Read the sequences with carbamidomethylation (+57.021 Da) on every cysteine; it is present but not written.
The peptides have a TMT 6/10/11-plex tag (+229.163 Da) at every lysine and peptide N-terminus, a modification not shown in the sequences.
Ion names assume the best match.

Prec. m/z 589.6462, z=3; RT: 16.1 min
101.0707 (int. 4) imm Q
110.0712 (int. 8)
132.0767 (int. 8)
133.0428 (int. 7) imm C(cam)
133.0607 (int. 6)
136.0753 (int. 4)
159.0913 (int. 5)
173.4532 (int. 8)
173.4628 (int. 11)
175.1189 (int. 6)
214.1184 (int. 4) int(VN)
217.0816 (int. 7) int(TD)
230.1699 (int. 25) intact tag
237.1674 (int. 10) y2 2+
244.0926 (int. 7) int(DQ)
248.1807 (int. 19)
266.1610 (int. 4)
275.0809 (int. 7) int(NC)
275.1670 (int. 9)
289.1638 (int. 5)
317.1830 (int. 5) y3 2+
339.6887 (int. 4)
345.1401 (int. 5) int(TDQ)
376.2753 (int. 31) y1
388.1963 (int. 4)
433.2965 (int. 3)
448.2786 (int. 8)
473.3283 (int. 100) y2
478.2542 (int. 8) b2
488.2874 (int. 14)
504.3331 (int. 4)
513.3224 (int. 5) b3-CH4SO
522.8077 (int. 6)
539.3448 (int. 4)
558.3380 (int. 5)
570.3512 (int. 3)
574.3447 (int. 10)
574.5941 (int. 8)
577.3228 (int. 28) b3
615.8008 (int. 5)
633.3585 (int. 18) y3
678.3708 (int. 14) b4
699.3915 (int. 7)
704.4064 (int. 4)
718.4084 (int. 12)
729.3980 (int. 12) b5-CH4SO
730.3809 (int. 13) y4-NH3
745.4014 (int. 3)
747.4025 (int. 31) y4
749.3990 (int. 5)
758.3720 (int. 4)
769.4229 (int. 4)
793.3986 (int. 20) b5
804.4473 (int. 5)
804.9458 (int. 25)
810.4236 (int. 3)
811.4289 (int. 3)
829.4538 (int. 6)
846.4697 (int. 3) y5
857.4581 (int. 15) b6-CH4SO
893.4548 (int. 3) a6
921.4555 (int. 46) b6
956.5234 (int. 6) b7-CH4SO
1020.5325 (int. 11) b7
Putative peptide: M[+15.9949]TVTDQVNCPK
Certainty: 0.99
Mass error: +3.4 ppm
Intensity explained: 64%
Protein match: Apolipoprotein D (APOD, P05090)
Residues whose order the peaks leave open: M1-T2

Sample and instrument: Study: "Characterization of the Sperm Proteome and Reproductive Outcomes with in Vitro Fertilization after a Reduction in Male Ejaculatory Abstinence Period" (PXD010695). Taxonomy: Homo sapiens. Sample details: material: sperm from semen; clinical group: normal. Enzyme: trypsin. Tandem mass spectra were obtained on Orbitrap Fusion by means of HCD fragmentation.